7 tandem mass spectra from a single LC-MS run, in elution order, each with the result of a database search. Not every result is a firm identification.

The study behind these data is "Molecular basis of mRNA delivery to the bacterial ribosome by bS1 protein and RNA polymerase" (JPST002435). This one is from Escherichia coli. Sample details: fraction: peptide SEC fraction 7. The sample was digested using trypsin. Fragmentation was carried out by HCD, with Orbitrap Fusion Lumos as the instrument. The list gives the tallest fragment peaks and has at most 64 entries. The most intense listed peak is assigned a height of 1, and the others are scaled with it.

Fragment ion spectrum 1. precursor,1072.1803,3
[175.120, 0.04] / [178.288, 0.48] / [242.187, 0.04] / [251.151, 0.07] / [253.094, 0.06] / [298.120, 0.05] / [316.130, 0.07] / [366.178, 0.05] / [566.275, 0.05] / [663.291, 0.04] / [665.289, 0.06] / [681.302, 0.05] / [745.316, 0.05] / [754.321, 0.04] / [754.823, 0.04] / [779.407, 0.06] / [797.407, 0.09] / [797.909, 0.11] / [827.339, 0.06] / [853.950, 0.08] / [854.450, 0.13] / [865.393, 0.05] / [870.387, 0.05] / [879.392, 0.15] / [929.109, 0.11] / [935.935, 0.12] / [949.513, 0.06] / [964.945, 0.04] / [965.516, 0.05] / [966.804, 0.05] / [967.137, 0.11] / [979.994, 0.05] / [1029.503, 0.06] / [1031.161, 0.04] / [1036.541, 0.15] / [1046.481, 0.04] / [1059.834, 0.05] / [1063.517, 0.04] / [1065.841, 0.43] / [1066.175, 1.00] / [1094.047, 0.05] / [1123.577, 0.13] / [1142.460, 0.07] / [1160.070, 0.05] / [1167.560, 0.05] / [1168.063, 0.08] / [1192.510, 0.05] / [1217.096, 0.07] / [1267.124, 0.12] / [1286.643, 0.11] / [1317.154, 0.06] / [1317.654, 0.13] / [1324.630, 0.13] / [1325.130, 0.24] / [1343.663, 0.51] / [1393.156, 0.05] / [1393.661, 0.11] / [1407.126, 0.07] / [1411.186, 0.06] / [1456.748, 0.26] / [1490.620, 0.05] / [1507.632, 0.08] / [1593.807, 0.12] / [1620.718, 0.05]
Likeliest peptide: EWLHDSQMDLHDIHIGYSSGIFSLQER picked at isotope +1 (near certain, 99%)
Explained peaks:
175.120 y1
251.151 internal LH
253.094 internal HD
298.120 b2-H2O
316.130 b2
366.178 internal LHD
566.275 b4
663.291 b5-H2O
681.302 b5
745.316 b12-H2O²⁺
754.321 b12²⁺
754.823 b12²⁺ 13C
779.407 y6
797.407 y14²⁺
797.909 y14²⁺ 13C
853.950 y15²⁺
854.450 y15²⁺ 13C
870.387 b14-H2O²⁺
879.392 b14²⁺
929.109 y24³⁺
935.935 b15²⁺
949.513 y8
966.804 y25³⁺
967.137 y25³⁺ 13C
979.994 y17²⁺
1036.541 y9
1065.841 precursor-H2O³⁺
1066.175 precursor-NH3³⁺
1094.047 y19²⁺
1123.577 y10
1142.460 b9
1267.124 y22²⁺
1286.643 y11
1324.630 y23²⁺
1325.130 y23²⁺ 13C
1343.663 y12
1393.156 y24²⁺
1393.661 y24²⁺ 13C
1456.748 y13
1507.632 b12
1593.807 y14
1620.718 b13

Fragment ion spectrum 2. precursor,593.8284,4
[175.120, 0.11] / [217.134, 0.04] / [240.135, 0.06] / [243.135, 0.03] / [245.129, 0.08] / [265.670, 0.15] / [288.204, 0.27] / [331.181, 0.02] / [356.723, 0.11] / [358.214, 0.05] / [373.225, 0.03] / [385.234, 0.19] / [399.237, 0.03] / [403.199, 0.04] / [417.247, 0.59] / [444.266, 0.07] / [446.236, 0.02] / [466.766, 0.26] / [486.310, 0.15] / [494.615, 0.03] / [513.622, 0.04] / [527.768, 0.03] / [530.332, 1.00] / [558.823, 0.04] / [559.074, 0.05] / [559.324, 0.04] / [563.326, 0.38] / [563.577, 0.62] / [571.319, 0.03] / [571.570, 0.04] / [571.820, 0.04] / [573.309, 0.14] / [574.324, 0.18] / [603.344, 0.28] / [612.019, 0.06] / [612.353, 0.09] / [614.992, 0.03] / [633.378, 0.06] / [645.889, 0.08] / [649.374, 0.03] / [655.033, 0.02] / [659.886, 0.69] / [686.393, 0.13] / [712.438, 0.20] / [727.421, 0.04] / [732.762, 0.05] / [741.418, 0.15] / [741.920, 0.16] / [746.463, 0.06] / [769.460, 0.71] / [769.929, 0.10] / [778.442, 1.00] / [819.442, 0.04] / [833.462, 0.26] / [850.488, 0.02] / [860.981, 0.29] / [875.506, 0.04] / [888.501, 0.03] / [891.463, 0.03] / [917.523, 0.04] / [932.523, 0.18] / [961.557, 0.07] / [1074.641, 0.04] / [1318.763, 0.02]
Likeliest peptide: no reliable match

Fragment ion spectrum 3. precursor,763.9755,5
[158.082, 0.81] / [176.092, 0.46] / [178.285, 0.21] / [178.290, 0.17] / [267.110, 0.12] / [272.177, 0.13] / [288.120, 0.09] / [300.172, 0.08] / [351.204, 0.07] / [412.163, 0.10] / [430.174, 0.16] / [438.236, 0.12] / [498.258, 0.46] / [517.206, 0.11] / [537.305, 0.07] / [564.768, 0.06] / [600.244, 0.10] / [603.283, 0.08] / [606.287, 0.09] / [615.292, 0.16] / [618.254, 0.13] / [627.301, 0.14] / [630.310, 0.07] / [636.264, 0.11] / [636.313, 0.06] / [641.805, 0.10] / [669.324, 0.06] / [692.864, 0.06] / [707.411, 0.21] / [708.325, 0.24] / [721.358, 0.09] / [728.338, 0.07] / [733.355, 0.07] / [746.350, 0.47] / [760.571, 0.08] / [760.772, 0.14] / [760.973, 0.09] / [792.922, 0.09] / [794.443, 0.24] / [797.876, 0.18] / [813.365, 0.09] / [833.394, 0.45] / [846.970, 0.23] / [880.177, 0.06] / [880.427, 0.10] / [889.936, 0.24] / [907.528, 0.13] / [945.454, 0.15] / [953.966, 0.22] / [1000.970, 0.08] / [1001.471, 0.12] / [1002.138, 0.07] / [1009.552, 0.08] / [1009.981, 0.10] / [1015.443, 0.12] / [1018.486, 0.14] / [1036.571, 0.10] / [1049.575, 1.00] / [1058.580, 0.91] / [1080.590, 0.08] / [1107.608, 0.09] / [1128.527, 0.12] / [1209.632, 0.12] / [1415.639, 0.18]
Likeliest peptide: no peptide assigned

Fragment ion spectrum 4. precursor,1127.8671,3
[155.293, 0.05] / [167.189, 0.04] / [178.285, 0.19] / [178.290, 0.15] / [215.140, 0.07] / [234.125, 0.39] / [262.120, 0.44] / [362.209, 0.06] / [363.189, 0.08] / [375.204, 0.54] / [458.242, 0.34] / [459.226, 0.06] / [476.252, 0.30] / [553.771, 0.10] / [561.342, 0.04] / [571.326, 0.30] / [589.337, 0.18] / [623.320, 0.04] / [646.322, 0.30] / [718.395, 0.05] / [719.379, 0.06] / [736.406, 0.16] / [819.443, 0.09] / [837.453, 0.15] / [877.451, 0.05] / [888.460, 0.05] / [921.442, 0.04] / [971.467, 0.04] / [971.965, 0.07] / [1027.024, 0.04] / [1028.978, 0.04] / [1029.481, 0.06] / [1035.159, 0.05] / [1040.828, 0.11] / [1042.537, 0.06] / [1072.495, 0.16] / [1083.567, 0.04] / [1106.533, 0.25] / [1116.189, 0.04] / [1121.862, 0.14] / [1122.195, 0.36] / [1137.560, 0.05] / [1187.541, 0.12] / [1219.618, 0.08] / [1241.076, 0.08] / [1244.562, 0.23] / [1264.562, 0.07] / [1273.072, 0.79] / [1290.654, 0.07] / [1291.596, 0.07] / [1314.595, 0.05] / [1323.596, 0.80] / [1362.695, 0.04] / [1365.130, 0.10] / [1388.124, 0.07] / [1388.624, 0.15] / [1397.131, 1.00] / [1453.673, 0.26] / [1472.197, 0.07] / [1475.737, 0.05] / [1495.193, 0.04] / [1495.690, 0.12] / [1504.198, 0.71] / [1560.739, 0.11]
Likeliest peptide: NFITLFTGNETSDTW[+31.9898]FNAAIAM[+15.9949]NKPWSEK (very likely, 85%)
Explained peaks:
215.140 internal IT
234.125 a2
262.120 b2
362.209 internal FIT
363.189 y3
375.204 b3
458.242 b4-H2O
459.226 b4-NH3
476.252 b4
553.771 y9²⁺
561.342 a5
571.326 b5-H2O
589.337 b5
646.322 y5
718.395 b6-H2O
719.379 b6-NH3
736.406 b6
819.443 b7-H2O
837.453 b7
877.451 b8-NH3
888.460 y7
971.467 y16²⁺
971.965 y16²⁺ 13C
1028.978 y17²⁺
1029.481 y17²⁺ 13C
1040.828 y27³⁺
1042.537 y9-CH4SO
1072.495 y18²⁺
1106.533 y9
1121.862 precursor-H2O³⁺
1122.195 precursor-NH3³⁺
1137.560 b10
1187.541 y20²⁺
1219.618 y10
1241.076 y22-CH4SO²⁺
1244.562 y21²⁺
1264.562 y22-NH3²⁺
1273.072 y22²⁺
1290.654 y11
1291.596 y23-CH4SO²⁺
1314.595 y23-H2O²⁺
1323.596 y23²⁺
1365.130 y24-CH4SO²⁺
1388.124 y24-H2O²⁺
1388.624 y24-NH3²⁺
1397.131 y24²⁺
1453.673 y25²⁺
1472.197 y26-CH4SO²⁺
1475.737 y13
1495.193 y26-H2O²⁺
1495.690 y26-NH3²⁺
1504.198 y26²⁺
1560.739 y27²⁺

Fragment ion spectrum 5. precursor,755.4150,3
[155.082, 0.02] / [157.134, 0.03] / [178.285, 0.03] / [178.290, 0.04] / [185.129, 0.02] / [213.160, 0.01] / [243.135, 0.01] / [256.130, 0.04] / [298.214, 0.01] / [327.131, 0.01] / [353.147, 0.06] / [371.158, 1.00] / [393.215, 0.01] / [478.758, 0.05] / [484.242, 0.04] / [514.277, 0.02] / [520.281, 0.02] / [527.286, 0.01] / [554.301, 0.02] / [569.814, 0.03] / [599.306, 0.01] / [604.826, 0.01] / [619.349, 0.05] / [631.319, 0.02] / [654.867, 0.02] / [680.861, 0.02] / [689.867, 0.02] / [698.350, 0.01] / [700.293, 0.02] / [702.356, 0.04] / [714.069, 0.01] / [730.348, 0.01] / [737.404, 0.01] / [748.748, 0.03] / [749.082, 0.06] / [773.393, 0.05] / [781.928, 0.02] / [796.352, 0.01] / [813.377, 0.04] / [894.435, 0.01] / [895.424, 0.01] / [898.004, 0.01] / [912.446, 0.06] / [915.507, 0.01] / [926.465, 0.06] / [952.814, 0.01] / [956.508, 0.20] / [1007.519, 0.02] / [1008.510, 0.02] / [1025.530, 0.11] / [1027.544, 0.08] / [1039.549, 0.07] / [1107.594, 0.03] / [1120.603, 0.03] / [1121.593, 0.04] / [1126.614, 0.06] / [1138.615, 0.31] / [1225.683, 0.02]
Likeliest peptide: ALIDADMPVIVVAPNNELLEK (very likely, 90%)
Explained peaks:
157.134 a2
185.129 b2
298.214 b3
478.758 y8²⁺
514.277 y9²⁺
599.306 b6
604.826 y11-NH3²⁺
702.356 a7
730.348 b7
926.465 b9
956.508 y8
1027.544 y9
1039.549 b10
1120.603 b11-H2O
1126.614 y10
1138.615 b11
1225.683 y11

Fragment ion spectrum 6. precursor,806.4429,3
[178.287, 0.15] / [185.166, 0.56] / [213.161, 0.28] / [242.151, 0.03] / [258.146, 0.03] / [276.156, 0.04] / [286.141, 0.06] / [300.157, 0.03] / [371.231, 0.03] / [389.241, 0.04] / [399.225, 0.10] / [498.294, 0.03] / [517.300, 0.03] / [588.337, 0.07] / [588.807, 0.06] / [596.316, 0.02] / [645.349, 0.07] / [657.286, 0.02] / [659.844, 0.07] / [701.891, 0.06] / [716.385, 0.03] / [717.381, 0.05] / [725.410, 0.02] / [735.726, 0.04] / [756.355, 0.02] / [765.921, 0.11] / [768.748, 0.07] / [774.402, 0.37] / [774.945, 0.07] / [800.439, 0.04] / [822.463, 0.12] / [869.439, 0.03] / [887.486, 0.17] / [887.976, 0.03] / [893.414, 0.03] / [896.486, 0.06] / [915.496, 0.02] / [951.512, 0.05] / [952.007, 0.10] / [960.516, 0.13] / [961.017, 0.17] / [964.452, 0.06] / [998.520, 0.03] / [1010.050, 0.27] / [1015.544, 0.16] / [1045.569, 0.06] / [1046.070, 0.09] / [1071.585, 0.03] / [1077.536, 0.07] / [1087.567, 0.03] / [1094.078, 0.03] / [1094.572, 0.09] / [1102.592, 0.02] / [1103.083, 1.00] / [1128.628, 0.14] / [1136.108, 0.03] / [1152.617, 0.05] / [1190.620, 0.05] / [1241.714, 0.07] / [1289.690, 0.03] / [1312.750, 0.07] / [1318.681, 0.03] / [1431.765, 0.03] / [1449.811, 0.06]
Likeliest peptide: LVN[+0.9840]AVQQDVHAILQLGEAQIEK (near certain, 98%)
Explained peaks:
185.166 a2
213.161 b2
242.151 internal LQ
258.146 y2-H2O
276.156 y2
286.141 internal VN[+0.9840]A
300.157 internal LGE
371.231 y3-H2O
389.241 y3
399.225 b4
498.294 b5
517.300 y4
588.337 y5
588.807 b11²⁺
645.349 b12²⁺
701.891 b13²⁺
717.381 y6
725.410 y13²⁺
735.726 y20³⁺
765.921 b14²⁺
768.748 y21³⁺
774.402 y7
774.945 y14²⁺
800.439 precursor-H2O³⁺
822.463 b15²⁺
869.439 b8
887.486 y8
887.976 y16-NH3²⁺
896.486 y16²⁺
915.496 b17²⁺
951.512 y17-H2O²⁺
952.007 y17-NH3²⁺
960.516 y17²⁺
961.017 y17²⁺ 13C
998.520 y9-NH3
1010.050 y18²⁺
1015.544 y9
1045.569 y19²⁺
1046.070 y19²⁺ 13C
1071.585 b20²⁺
1087.567 b10-H2O
1094.078 y20-H2O²⁺
1094.572 y20-NH3²⁺
1103.083 y20²⁺
1128.628 y10
1136.108 b21²⁺
1152.617 y21²⁺
1241.714 y11
1289.690 b12
1312.750 y12
1449.811 y13

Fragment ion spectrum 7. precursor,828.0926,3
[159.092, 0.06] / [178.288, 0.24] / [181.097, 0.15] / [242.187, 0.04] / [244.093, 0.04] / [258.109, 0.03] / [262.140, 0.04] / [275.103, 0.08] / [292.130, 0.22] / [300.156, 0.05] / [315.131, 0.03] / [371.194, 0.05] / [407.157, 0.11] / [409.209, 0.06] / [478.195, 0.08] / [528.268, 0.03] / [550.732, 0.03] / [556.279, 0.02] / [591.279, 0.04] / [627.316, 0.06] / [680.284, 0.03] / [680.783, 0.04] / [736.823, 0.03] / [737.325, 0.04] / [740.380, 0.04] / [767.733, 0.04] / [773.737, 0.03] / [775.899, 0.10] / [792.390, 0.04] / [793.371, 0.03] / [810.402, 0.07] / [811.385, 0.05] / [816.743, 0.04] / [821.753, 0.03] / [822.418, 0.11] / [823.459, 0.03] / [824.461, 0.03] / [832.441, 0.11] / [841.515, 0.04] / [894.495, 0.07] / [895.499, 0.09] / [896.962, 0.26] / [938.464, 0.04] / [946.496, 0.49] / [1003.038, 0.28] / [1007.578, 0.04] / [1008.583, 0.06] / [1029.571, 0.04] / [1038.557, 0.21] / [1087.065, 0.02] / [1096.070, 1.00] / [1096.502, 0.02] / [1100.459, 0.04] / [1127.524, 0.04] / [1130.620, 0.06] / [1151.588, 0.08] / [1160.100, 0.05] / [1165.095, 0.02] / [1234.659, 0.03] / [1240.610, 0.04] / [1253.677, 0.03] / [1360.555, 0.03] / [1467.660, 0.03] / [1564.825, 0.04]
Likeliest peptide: YQDALVELAELRE[+14.0157]PVDAFFDK (long shot, 35%); or YQDALVELAE[+14.0157]LREPVDAFFDK (long shot, 35%); or YQDALVELAELR[+14.0157]EPVDAFFDK (long shot, 15%)
Explained peaks for the first candidate:
244.093 internal QD
262.140 y2
275.103 b2-NH3
292.130 b2
300.156 internal DAL
315.131 internal QDA
407.157 b3
409.209 y3
478.195 b4
556.279 y4
591.279 b5
627.316 y5
740.380 y12²⁺
773.737 y20³⁺
775.899 y13²⁺
822.418 precursor-NH3³⁺
832.441 y14²⁺
896.962 y15²⁺
938.464 y8
946.496 y16²⁺
1003.038 y17²⁺
1038.557 y18²⁺
1087.065 y19-H2O²⁺
1096.070 y19²⁺
1151.588 y20-NH3²⁺
1160.100 y20²⁺